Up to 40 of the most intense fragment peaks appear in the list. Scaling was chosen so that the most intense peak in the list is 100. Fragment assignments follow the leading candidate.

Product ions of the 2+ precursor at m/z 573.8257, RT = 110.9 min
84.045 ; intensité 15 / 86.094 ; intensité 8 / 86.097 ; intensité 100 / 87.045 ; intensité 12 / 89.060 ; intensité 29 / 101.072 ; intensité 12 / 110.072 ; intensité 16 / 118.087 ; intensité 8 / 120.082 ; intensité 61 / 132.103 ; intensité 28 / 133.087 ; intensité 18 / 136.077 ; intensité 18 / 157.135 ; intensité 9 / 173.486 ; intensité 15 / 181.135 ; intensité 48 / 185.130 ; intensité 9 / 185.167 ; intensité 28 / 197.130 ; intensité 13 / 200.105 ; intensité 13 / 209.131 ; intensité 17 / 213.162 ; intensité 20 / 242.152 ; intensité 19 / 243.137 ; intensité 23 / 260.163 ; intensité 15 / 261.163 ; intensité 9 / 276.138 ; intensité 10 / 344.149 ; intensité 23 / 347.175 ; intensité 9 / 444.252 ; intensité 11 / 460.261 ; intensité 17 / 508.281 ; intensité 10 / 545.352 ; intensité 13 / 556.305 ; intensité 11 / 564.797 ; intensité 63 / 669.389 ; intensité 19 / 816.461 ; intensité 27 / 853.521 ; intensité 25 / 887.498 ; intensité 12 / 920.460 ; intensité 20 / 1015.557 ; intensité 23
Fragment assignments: 132.103 (y1), 260.163 (y2), 213.162 (b2), 556.305 (b5), 669.389 (b6), 816.461 (b7), 887.498 (b8), 1015.557 (b9), 242.152 (y2-18), 243.137 (y2-17), 460.261 (y4-18), 185.167 (a2), 200.105 (AQ internal), 261.163 (IF internal), 344.149 (LDD internal), 347.175 (FAQ internal), 84.045 (imm. Q-17), 86.097 (imm. L/I), 101.072 (imm. Q), 120.082 (imm. F)
Matches:
- VLLDDIFAQL, 99%
Error: +3.2 ppm
Matched intensity: 56%
Bonds covered: 6 of 9
Measured neutral mass: 1145.637 Da
Order taken from the database: V1-L2, L3-D5

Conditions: The origin of the sample is Homo sapiens. Sample details: run type: fraction series; strain: SK-N-MC expressing HLA-A*02:01; material: cells; health: Ewing sarcoma; treatment: interferon gamma; dose: 100 IU/mL; time: 24 h; extract: HLA class I peptides (bb7.2 immunoprecipitation); fraction: 3. Undigested sample; no protease applied. Mass spectrometer Orbitrap Fusion, fragmentation HCD.